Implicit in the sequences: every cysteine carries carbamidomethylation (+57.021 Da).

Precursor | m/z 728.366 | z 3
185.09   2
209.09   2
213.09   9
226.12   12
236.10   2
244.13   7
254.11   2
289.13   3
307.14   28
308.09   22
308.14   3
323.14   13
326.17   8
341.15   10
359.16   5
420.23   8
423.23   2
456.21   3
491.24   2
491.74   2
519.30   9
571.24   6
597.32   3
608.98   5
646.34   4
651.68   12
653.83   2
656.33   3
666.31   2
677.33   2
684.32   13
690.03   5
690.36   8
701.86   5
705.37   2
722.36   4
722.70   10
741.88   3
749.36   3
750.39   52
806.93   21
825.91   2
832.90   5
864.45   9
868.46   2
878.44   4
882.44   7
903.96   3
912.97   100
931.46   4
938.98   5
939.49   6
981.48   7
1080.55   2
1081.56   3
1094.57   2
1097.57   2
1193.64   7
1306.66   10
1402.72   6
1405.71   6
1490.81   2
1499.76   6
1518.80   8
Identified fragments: 307.14 [y2 +CK], 420.23 [y3 +L], 519.30 [y4 +V], 705.37 [y6 +AD], 931.46 [y8 +PE], 1402.72 [y12], 701.86 [y12++], 1499.76 [y13 +P], 750.39 [y13++], 806.93 [y14++ +L], 864.45 [y15++ +D], 912.97 [y16++ +P], 608.98 [y16+++], 651.68 [y17+++ +K], 359.16 [b3 +DDK], 456.21 [b4 +P], 571.24 [b5 +D], 684.32 [b6 +L], 832.90 [b15++], 882.44 [b16++ +V], 938.98 [b17++ +L], 289.13 [y2-H2O], 741.88 [y13-NH3++], 903.96 [y16-H2O++], 341.15 [b3-H2O], 666.31 [b6-H2O], 656.33 [a6], 722.36 [precursor-H2O+++], 722.70 [precursor-NH3+++], 185.09 [internal PD-CO], 213.09 [internal PD], 244.13 [internal DK], 326.17 [internal PDL], 423.23 [internal PDLP], 939.49 [b17++ isotope]
ID: DDKPDLPPFARPEADVLCK
ID confidence: near certain
Also possible: n/a
Elemental formula: C96H151N25O31S; Theoretical neutral mass: 2182.0729 Da; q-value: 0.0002; Protein's organism: Oryctolagus cuniculus; Residues whose order the peaks leave open: P8-R11, P12-E13, A14-D15, C18-K19

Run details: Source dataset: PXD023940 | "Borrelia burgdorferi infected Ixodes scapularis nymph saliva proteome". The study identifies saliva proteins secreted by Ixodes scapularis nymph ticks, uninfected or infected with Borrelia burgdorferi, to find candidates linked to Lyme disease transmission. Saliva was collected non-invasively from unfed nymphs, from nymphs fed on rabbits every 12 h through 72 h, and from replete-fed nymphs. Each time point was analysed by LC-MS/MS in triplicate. Experimental condition: organism: Ixodes scapularis; material: saliva. The proteins had been digested by trypsin. For these measurements the instrument was Q Exactive.